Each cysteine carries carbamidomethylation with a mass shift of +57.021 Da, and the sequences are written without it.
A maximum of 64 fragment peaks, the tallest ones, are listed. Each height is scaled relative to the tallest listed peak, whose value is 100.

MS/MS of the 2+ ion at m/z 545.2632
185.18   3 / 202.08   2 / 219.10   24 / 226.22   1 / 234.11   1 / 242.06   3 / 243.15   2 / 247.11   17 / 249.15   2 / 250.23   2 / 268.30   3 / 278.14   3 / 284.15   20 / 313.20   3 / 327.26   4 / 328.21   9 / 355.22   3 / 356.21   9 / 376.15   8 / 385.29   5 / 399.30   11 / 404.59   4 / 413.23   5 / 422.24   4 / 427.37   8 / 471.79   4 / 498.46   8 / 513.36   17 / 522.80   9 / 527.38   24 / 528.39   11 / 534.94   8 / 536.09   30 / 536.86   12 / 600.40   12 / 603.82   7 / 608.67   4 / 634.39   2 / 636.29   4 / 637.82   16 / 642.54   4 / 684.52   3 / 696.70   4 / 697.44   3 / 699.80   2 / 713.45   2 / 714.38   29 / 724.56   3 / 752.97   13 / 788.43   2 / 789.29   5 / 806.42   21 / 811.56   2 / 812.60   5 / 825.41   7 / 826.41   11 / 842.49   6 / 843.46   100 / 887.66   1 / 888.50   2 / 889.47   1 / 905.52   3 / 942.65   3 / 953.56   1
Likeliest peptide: FVENSNDVR(+10)
Assignment confidence: 99%
Other candidates: none in contention
PTMs: a heavy SILAC label on R9
Calculated monoisotopic mass: 1088.5126 Da
Share of listed intensity explained: 55%
Source protein: Uncharacterized protein (NWMN_0526, A0A0H3K768)
Position in protein: 93-101
Neutral mass: 1088.512 Da
Residues the ladder does not order: none
Peaks accounted for: 185.18 y1, 219.10 a2, 247.11 b2, 284.15 y2, 376.15 b3, 399.30 y3, 422.24 y7++, 471.79 y8++, 513.36 y4, 600.40 y5, 697.44 y6-NH3, 714.38 y6, 788.43 b7-H2O, 789.29 b7-NH3, 806.42 b7, 825.41 y7-H2O, 826.41 y7-NH3, 843.46 y7, 888.50 b8-NH3, 889.47 b8-NH3 M+1, 905.52 b8, 942.65 y8

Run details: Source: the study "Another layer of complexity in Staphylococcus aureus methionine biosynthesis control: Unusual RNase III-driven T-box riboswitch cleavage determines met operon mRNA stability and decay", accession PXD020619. Organism: Staphylococcus aureus subsp. aureus str. Newman. Experimental condition: strain: Newman; material: cells; medium: chemically defined medium without methionine; treatment: methionine addition after methionine deprivation; dose: 10 mM methionine. Proteolysis: trypsin. Fragment masses are of low resolution, good to about 0.5 m/z.